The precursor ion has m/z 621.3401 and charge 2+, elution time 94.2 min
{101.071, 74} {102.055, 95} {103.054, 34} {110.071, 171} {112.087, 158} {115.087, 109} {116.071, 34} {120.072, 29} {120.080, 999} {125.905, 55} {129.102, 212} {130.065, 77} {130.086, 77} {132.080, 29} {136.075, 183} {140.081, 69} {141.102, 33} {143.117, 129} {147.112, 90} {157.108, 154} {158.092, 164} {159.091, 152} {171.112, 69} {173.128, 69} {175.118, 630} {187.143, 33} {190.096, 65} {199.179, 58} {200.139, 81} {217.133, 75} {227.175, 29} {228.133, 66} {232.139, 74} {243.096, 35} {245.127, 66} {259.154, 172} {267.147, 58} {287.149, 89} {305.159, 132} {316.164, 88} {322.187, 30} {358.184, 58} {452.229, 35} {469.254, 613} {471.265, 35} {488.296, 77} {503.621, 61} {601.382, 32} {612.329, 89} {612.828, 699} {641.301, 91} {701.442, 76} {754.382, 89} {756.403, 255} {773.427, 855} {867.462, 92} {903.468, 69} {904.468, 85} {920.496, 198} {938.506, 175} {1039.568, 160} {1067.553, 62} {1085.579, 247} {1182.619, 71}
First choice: RFALLGDFFR
Confidence: very high, 99%
Modifications: none
Error: -4.9 ppm
Cleavages seen: 8 of 9
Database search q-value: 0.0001
Residues whose order the peaks leave open: G6-D7
Peak annotations: 112.087 = R-NH3 immonium | 120.080 = F immonium | 143.117 = LG-CO internal | 157.108 = y1-H2O | 158.092 = y1-NH3 | 171.112 = LG internal | 175.118 = y1 | 199.179 = LL-CO internal | 227.175 = LL internal | 287.149 = b2-NH3 | 305.159 = y2-NH3 | 322.187 = y2 | 358.184 = b3-NH3 | 452.229 = y3-NH3 | 469.254 = y3 | 471.265 = b4-NH3 | 488.296 = b4 | 601.382 = b5 | 612.329 = prec-H2O²⁺ | 612.828 = prec-NH3²⁺ | 641.301 = y5 | 754.382 = y6 | 756.403 = b7-NH3 | 773.427 = b7 | 867.462 = y7 | 903.468 = b8-NH3 | 920.496 = b8 | 938.506 = y8 | 1039.568 = a9 | 1067.553 = b9 | 1085.579 = y9

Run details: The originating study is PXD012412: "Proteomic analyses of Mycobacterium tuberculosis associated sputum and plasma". Species listed for the study: Mycobacterium tuberculosis and Homo sapiens. Proteins digested by filter-aided sample preparation (FASP) with trypsin; shotgun LC-MS/MS on an Ultimate 3000 nano-LC coupled to a Q Exactive mass spectrometer, data-dependent acquisition. Conditions of this sample: extract: FASP tryptic digest. Digestion protease: trypsin. The spectra come from Q Exactive, and fragmentation was by HCD.